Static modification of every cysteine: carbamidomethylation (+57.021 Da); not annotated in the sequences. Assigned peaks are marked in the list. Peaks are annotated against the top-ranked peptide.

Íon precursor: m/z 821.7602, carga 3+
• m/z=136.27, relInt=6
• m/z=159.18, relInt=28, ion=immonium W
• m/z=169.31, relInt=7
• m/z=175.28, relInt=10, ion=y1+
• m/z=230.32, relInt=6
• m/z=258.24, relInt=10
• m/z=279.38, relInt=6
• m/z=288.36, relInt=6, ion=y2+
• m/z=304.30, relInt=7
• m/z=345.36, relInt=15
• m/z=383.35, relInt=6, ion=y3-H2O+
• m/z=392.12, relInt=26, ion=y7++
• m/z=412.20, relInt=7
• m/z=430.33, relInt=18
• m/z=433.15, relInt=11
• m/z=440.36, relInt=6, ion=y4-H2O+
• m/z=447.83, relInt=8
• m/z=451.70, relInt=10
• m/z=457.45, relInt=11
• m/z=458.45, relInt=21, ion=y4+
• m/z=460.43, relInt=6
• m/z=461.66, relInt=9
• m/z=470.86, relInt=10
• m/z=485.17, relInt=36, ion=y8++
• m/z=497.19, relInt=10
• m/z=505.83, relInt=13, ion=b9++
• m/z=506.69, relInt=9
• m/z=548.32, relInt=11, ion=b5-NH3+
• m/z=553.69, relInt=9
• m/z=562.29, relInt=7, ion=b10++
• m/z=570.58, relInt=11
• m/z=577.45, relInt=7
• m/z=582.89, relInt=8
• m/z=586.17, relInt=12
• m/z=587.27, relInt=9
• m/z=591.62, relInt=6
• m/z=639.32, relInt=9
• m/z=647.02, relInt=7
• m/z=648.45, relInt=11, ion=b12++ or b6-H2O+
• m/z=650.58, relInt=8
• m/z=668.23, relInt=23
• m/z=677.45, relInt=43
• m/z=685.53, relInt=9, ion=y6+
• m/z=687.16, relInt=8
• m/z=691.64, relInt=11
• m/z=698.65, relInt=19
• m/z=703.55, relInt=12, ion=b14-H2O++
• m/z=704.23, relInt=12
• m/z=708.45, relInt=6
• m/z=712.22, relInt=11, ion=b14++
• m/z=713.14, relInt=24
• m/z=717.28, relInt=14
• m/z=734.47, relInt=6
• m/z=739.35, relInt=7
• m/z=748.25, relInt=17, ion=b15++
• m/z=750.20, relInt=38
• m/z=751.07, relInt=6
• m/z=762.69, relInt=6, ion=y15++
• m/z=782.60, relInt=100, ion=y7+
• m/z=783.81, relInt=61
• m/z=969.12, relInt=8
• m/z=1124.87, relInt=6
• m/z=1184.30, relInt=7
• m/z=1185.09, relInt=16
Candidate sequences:
- QIEGHTICALGDGAAWPVQGLIR picked at isotope +1 | 85%
Elemental formula: C108H172N32O32S
Calculated mass: 2461.2536 Da
Bonds covered: 10 of 22
Species: Mus musculus
Measured neutral mass: 2462.259 Da (M+1 peak)
Residues whose order the peaks leave open: Q1-C8, G11-A14, V18-Q19, G20-L21

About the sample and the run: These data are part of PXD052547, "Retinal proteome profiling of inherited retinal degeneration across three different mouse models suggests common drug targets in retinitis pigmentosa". The origin of the sample is Mus musculus. The enzyme used for digestion was trypsin. The instrument was Orbitrap Fusion Lumos, and the fragmentation method was HCD. Low-resolution MS/MS; allow 0.5 m/z on fragment masses.